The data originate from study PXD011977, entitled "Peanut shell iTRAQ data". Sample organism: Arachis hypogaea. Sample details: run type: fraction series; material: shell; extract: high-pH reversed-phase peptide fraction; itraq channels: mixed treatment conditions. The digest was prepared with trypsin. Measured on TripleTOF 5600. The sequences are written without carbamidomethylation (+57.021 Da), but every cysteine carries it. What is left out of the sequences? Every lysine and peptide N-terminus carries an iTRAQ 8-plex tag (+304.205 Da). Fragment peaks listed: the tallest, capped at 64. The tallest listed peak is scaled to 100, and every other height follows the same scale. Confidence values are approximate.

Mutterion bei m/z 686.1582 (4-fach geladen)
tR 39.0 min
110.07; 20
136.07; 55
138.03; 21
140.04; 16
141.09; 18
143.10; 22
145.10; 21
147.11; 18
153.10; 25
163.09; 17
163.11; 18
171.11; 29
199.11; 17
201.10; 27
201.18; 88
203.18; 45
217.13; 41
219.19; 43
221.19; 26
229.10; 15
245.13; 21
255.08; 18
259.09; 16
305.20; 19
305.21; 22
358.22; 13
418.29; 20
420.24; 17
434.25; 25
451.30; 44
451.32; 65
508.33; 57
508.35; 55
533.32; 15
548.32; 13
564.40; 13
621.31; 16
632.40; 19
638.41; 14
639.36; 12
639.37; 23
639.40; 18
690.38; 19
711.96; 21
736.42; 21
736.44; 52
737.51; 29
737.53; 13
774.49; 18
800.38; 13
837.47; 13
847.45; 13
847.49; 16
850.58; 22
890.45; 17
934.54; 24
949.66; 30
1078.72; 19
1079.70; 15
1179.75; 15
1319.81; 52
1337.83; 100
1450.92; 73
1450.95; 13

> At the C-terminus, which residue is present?
K (lysine).

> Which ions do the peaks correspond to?
451.32 = y1 +K, 639.37 = y3 +MG, 736.44 = y4 +P, 837.47 = y5 +T, 934.54 = y6 +P, 737.51 = b1 +K, 949.66 = b3 +LV, 1078.72 = b4 +E, 1179.75 = b5 +T, 1337.83 = b7 +TG, 1450.92 = b8 +I, 774.49 = b9++ +P, 1319.81 = b7-H2O, 305.21 = whole tag

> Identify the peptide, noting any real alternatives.
KLVETTGIPFLPTPMGK - 99%

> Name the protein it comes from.
2-hydroxyacyl-CoA lyase (Ahy_B05g074426, A0A444YYV3), residues 236 to 252; number of other genes with the same peptide: 1.

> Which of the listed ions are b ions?
b1, b3, b4, b5, b7, b8 and b9.

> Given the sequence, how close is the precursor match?
Error -10.6 ppm vs. calculated m/z 686.1655.